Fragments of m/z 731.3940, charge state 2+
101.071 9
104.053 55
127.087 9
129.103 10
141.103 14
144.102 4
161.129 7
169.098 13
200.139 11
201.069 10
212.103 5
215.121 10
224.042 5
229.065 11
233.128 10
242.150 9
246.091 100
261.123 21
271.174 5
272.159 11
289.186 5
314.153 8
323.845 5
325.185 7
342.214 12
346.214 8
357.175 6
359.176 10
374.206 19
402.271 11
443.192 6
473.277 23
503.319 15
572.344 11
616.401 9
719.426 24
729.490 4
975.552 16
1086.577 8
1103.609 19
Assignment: unidentified
Observed mass: 1460.773 Da

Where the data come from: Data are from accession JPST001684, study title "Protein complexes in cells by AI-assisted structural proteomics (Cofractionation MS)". Source species: Bacillus subtilis subsp. subtilis str. 168. Conditions of this sample: strain: 168. Digestion enzyme: trypsin. Which instrument? Q Exactive.